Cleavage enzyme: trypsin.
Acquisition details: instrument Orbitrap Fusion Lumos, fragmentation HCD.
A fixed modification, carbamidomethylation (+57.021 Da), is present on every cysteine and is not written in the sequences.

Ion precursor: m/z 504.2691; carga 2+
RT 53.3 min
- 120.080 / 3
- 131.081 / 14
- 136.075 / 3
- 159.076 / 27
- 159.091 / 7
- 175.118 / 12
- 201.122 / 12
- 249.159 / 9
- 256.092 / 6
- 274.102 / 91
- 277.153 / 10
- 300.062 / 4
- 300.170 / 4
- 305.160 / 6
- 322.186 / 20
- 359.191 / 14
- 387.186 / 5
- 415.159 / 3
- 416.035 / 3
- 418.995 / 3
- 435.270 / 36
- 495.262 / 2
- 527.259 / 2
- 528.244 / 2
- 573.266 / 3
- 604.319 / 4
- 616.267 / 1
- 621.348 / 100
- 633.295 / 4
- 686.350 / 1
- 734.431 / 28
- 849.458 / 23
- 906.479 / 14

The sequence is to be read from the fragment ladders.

The uncharged mass of the precursor at m/z 504.2691 (2+) is 1006.524 Da.

y series | from C-terminus | start H2O + H+ (19.018):
y1 175.118: +156.100 = R
y2 322.186: +147.068 = F
y3 435.270: +113.084 = L/I
y4 621.348: +186.078 = W
y5 734.431: +113.083 = L/I
y6 849.458: +115.027 = D
y7 906.479: +57.021 = G
Subtract the last y ion from the whole peptide (MH+): 101.05 = T

b series read N-terminus first; origin at a proton (1.007):
b2 159.076: +158.069 = maybe A + S, or G + T; order not shown
b3 274.102: +115.026 = D
b4 387.186: +113.084 = L/I
b5 573.266: +186.080 = W
b6 686.350: +113.084 = L/I
Delta (MH+ - H2O - last b): 303.17 = maybe F + R; order not shown

Assigned peptide TGDIWLFR, theoretical mass 1006.524 Da. Caveat: nothing in these steps tells L from I.

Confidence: 0.99
Matched peaks:
m/z 621.348: y4
m/z 274.102: b3
m/z 435.270: y3
m/z 734.431: y5
m/z 159.076: b2
m/z 849.458: y6
m/z 322.186: y2
m/z 131.081: a2
m/z 906.479: y7
m/z 359.191: a4
m/z 175.118: y1
m/z 159.091: W immonium
m/z 305.160: y2-NH3
m/z 256.092: b3-H2O
m/z 387.186: b4
m/z 300.170: int(IW)
m/z 604.319: y4-NH3
m/z 120.080: F immonium
m/z 573.266: b5
m/z 495.262: precursor-H2O(2+)
m/z 686.350: b6